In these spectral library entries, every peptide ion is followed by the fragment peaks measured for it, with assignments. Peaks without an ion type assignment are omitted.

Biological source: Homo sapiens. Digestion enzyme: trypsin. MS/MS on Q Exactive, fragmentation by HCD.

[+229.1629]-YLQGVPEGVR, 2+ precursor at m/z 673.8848
136.076: 4 <immonium Y>
157.097: 4 <GV internal>
158.092: 14 <y1-NH3>
175.119: 63 <y1>
199.108: 8 <PE-CO internal>
227.103: 16 <PE internal>
230.170: 100 <whole tag>
242.150: 4 <LQ internal>
257.161: 4 <y2-NH3>
284.124: 26 <PEG internal>
299.171: 6 <LQG internal>
314.182: 18 <y3-NH3>
331.209: 74 <y3>
365.239: 38 <a1>
383.193: 20 <GVPE internal>
393.234: 64 <b1>
443.225: 4 <y4-NH3>
478.323: 14 <a2>
506.318: 41 <b2>
540.278: 53 <y5-NH3>
557.305: 37 <y5>
606.382: 8 <a3>
634.377: 35 <b3>
656.373: 6 <y6>
663.405: 4 <a4>
664.878: 5 <parent-H2O²⁺>
665.376: 5 <parent-NH3²⁺>
691.398: 98 <b4>
713.395: 31 <y7>
762.472: 46 <a5>
790.467: 78 <b5>
823.443: 4 <y8-H2O>
824.427: 10 <y8-NH3>
841.453: 29 <y8>
954.537: 57 <y9>
988.568: 5 <a7>
1016.563: 13 <b7>
1073.583: 10 <b8>
Estimated confidence: 0.99